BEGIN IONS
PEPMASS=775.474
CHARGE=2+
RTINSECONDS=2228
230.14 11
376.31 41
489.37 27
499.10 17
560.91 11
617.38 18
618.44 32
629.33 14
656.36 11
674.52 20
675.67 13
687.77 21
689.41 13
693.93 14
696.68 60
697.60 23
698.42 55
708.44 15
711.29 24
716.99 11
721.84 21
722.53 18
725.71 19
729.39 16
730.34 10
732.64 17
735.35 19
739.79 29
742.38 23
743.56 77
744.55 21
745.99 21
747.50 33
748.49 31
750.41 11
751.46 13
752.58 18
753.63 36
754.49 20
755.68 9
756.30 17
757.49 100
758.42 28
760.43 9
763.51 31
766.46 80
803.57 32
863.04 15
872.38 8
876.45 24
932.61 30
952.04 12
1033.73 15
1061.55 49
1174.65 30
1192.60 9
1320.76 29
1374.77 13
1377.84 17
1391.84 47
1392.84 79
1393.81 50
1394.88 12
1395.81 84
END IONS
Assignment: [TMT6plex]-SK[TMT6plex]EEELK[TMT6plex]
Estimated confidence: 0.99
Other contenders: none close
Mods: a TMT 6/10/11-plex tag on the N-terminus, a TMT 6/10/11-plex tag on K2 and a TMT 6/10/11-plex tag on K7 | Chemical formula: C60[13C]12H123N12[15N]3O21 | Share of listed intensity explained: 24% | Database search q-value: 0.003 | Measured neutral mass: 1548.933 Da
Interpreted peaks:
m/z 376.31: y1
m/z 489.37: y2
m/z 618.44: y3
m/z 747.50: y4
m/z 876.45: y5
m/z 617.38: y6 2+
m/z 674.52: b2
m/z 803.57: b3
m/z 932.61: b4
m/z 1061.55: b5
m/z 1174.65: b6
m/z 766.46: prec-H2O 2+

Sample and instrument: The sample originates from Homo sapiens. The sample: fraction: 17. Protein digestion was performed with trypsin. Fragmentation by CID; spectra measured on Orbitrap Fusion Lumos. Fragment masses are of low resolution, good to about 0.5 m/z.